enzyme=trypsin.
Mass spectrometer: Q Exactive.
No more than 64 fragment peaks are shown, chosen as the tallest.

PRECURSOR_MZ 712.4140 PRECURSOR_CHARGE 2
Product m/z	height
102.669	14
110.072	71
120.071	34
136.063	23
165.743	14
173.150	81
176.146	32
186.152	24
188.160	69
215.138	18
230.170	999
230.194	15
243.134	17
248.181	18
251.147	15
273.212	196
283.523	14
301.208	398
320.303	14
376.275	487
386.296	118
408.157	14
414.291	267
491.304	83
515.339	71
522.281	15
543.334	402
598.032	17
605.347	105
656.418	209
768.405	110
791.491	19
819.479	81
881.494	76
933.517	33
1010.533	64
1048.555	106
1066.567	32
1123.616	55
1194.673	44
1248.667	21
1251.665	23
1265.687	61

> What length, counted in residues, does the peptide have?
8 residues in total.

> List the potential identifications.
[+229.1629]-AIELYNDK[+229.1629] (prob. 99%)

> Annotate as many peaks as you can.
| m/z | ion |
|---|---|
| 215.138 | internal IE-CO |
| 230.170 | tag ion |
| 243.134 | internal IE |
| 273.212 | a1+ |
| 301.208 | b1+ |
| 376.275 | y1+ |
| 386.296 | a2+ |
| 414.291 | b2+ |
| 491.304 | y2+ |
| 515.339 | a3+ |
| 543.334 | b3+ |
| 605.347 | y3+ |
| 656.418 | b4+ |
| 768.405 | y4+ |
| 791.491 | a5+ |
| 819.479 | b5+ |
| 881.494 | y5+ |
| 933.517 | b6+ |
| 1010.533 | y6+ |
| 1048.555 | b7+ |
| 1123.616 | y7+ |

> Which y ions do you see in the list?
y1, y2, y3, y4, y5, y6 and y7.